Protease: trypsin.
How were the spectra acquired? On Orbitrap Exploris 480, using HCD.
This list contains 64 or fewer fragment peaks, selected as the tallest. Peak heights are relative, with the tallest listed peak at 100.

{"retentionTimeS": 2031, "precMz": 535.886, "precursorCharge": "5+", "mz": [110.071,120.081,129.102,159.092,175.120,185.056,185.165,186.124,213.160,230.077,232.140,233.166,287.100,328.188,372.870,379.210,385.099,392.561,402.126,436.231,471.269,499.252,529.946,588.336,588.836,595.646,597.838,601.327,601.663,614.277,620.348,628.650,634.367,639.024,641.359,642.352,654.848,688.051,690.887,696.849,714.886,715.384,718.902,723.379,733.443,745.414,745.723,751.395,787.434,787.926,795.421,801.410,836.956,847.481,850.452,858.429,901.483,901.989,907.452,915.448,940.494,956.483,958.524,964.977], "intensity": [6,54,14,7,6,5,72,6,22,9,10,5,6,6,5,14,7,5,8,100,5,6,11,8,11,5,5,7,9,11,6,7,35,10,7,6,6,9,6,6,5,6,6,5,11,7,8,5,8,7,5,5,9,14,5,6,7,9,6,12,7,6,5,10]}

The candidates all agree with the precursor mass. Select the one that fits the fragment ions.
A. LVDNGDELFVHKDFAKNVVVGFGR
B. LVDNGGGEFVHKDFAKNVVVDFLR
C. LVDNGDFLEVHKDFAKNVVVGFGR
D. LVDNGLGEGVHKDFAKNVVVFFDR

LVDNGDFLEVHKDFAKNVVVGFGR, labeled C. Compare the matched b and y ions: 16 for A, 4 for B, 19 for C and 5 for D.

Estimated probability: 99%
Peak assignments: 436.231 -> y4 | 185.165 -> a2 | 120.081 -> Imm-F | 634.367 -> y6 | 213.160 -> b2 | 847.481 -> y8 | 379.210 -> y3 | 614.277 -> b6 | 588.836 -> y11-NH3^2 | 733.443 -> y7 | 232.140 -> y2 | 639.024 -> y17^3 | 901.989 -> y16^2 M+1 | 230.077 -> internal DN | 601.663 -> y16^3 M+1 | 688.051 -> y18^3 | 836.956 -> y15^2 | 787.434 -> y14^2 | 402.126 -> internal DNGD | 601.327 -> y16^3 | 901.483 -> y16^2 | 110.071 -> Imm-H | 175.120 -> y1 | 328.188 -> b3 | 718.902 -> y13^2 | 654.848 -> y12^2 | 499.252 -> b5 | 287.100 -> internal DNG